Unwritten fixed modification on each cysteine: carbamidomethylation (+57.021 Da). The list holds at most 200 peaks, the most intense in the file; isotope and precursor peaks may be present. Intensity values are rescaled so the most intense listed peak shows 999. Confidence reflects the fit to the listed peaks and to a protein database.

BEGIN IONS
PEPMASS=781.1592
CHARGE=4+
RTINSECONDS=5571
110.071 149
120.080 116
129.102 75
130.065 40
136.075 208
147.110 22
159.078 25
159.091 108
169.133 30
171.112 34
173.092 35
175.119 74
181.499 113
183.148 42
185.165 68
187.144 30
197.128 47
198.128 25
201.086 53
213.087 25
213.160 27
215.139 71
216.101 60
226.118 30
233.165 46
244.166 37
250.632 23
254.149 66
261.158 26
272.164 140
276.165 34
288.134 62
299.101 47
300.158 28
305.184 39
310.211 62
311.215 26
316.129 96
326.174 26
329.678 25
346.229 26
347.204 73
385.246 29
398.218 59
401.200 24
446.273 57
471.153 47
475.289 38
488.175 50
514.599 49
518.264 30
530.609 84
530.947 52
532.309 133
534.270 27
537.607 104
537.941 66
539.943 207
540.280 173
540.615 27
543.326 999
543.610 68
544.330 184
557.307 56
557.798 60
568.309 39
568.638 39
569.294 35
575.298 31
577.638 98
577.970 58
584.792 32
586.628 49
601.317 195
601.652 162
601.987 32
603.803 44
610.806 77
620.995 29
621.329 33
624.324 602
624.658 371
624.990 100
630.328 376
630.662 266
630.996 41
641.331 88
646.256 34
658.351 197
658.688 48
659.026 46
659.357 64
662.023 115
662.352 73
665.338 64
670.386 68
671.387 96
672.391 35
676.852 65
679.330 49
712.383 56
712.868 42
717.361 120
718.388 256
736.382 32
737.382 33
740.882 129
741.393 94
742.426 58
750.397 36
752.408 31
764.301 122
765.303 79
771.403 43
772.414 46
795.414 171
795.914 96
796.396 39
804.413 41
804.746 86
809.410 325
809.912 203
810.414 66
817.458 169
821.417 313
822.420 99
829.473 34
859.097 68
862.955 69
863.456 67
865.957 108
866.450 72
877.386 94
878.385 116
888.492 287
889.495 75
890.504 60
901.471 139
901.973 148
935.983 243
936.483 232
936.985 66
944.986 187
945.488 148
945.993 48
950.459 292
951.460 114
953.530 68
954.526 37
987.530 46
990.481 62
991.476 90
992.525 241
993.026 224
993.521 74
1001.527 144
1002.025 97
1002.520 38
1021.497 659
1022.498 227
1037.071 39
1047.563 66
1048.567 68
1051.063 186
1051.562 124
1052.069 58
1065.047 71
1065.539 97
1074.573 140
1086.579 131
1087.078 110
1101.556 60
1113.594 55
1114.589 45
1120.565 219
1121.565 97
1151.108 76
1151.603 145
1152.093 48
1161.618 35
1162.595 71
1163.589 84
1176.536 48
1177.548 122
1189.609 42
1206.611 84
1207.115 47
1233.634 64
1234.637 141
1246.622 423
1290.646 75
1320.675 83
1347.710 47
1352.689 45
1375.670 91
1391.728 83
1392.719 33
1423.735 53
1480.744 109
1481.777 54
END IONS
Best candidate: LFHQELDRELAAGHIASLVAEYDPVATR
How sure: secure, 99%
Modifications: none | Elemental formula: C139H217N39O43 | Calculated mass: 3120.5992 Da | Error: +2.7 ppm | Share of listed intensity explained: 54% | Protein match: Transmembrane protein (TGME49_247410, A0A125YRP2) | Location: 87-114 | Organism: Toxoplasma gondii | Residues whose order the peaks leave open: L1-F2, Q4-E9
Ions assigned: 175.119 is y1; 276.165 is y2; 347.204 is y3; 446.273 is y4; 543.326 is y5; 272.164 is y5^2; 658.351 is y6; 329.678 is y6^2; 821.417 is y7; 950.459 is y8; 1021.497 is y9; 1120.565 is y10; 1320.675 is y12; 1391.728 is y13; 261.158 is b2; 398.218 is b3; 584.792 is b9^2; 641.331 is b10^2; 1352.689 is b11; 676.852 is b11^2; 1423.735 is b12; 1480.744 is b13; 740.882 is b13^2; 809.410 is b14^2; 539.943 is b14^3; 865.957 is b15^2; 577.638 is b15^3; 901.471 is b16^2; 601.317 is b16^3; 944.986 is b17^2; 630.328 is b17^3; 1001.527 is b18^2; 1051.063 is b19^2; 1086.579 is b20^2; 1151.108 is b21^2; 750.397 is b6-H2O; 935.983 is b17-H2O^2; 992.525 is b18-H2O^2; 233.165 is a2; 159.078 is int AS; 169.133 is int PV-CO; 171.112 is int VA; 173.092 is int AT; 185.165 is int LV-CO; 197.128 is int PV; 201.086 is int AE; 213.087 is int DP; 213.160 is int LV; 300.158 is int VAE; 385.246 is int IASL; 110.071 is immonium H; 120.080 is immonium F; 136.075 is immonium Y; 540.280 is b14^3 isotope; 540.615 is b14^3 2nd isotope; 544.330 is y5 isotope; 577.970 is b15^3 isotope; 601.652 is b16^3 isotope; 601.987 is b16^3 2nd isotope; 630.662 is b17^3 isotope; 630.996 is b17^3 2nd isotope; 659.357 is y6 isotope; 809.912 is b14^2 isotope; 810.414 is b14^2 2nd isotope; 822.420 is y7 isotope; 901.973 is b16^2 isotope; 936.483 is b17-H2O^2 isotope; 936.985 is b17-H2O^2 2nd isotope; 945.488 is b17^2 isotope; 945.993 is b17^2 2nd isotope; 951.460 is y8 isotope; 993.026 is b18-H2O^2 isotope; 993.521 is b18-H2O^2 2nd isotope; 1002.025 is b18^2 isotope; 1002.520 is b18^2 2nd isotope; 1022.498 is y9 isotope; 1051.562 is b19^2 isotope; 1052.069 is b19^2 2nd isotope; 1087.078 is b20^2 isotope; 1121.565 is y10 isotope; 1151.603 is b21^2 isotope; 1392.719 is y13 isotope

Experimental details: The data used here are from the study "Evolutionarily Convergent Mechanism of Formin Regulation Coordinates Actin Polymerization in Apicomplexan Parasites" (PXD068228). This sample is of Toxoplasma gondii ME49 origin. enzyme=trypsin. Spectra from Orbitrap Eclipse.